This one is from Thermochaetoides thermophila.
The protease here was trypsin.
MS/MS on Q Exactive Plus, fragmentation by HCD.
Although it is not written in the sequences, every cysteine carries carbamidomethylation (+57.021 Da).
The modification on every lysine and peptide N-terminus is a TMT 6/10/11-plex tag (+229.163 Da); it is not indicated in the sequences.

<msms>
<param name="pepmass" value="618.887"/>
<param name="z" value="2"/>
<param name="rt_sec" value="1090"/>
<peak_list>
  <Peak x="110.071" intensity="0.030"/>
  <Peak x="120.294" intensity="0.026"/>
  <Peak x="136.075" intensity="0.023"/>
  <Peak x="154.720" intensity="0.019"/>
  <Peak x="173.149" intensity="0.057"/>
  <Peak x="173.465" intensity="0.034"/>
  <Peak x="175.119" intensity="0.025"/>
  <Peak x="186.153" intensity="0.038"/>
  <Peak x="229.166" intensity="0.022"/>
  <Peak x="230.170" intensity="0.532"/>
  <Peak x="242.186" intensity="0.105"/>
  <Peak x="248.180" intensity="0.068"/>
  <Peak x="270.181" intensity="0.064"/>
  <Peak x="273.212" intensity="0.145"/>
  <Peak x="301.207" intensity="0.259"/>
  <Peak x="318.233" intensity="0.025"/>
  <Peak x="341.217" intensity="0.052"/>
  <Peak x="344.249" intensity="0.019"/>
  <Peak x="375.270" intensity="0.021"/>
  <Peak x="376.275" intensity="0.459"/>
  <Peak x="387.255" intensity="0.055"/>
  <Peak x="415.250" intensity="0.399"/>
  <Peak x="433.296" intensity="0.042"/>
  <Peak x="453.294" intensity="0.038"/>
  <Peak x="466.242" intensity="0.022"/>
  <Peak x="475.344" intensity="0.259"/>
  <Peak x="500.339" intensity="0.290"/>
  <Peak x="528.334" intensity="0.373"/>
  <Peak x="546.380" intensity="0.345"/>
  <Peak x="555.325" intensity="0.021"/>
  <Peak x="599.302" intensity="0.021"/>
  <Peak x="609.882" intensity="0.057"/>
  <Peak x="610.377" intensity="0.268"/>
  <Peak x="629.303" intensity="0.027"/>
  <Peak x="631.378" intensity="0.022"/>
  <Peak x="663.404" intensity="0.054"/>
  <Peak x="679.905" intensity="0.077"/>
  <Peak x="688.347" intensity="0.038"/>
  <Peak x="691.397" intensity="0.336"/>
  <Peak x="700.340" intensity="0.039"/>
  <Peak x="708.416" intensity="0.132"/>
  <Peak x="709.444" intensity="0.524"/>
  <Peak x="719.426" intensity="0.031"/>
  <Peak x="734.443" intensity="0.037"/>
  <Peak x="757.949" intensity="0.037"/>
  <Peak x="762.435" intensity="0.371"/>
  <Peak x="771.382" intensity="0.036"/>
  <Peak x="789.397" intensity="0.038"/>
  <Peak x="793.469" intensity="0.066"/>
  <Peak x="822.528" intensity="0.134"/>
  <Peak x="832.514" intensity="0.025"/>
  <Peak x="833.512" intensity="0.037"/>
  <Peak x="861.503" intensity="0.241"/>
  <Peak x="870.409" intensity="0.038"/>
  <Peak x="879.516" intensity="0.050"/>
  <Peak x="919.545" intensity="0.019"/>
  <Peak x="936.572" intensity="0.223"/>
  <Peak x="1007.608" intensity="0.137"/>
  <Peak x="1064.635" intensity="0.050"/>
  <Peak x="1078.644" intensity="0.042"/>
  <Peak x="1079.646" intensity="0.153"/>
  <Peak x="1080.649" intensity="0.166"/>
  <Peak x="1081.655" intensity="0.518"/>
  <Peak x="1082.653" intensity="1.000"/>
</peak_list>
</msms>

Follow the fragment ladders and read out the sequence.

Precursor: m/z 618.887; charge: 2+; neutral mass: 1235.759 Da.

y ions: C-terminus first, starting mass water plus a proton (19.018):
y1 376.275: +357.257 = K(+229.16)
y2 475.344: +99.069 = V
y3 546.380: +71.036 = A
y4 709.444: +163.064 = Y
y5 822.528: +113.084 = L/I
y6 936.572: +114.044 = N
Gap from the last y ion to MH+: 300.19 = A with the terminal +229.16

b ladder from the N-terminus, baseline proton = 1.007:
b1 301.207: +300.200 = A with the terminal +229.16
b2 415.250: +114.043 = N
b3 528.334: +113.084 = L/I
b4 691.397: +163.063 = Y
b5 762.435: +71.038 = A
b6 861.503: +99.068 = V
Step from the last b ion to MH+ less water: 357.25 = K(+229.16)

The matching sequence is ANIYAVK, which has a calculated mass of 1235.764 Da. The steps do not tell L from I, so the letters chosen there are not shown by the ladders.

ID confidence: confident, 99%
Explained peaks:
136.075  immonium Y
230.170  cleaved tag
273.212  a1
301.207  b1
376.275  y1
387.255  a2
415.250  b2
475.344  y2
500.339  a3
528.334  b3
546.380  y3
609.882  precursor-H2O++
610.377  precursor-NH3++
663.404  a4
691.397  b4
709.444  y4
734.443  a5
762.435  b5
822.528  y5
833.512  a6
861.503  b6
919.545  y6-NH3
936.572  y6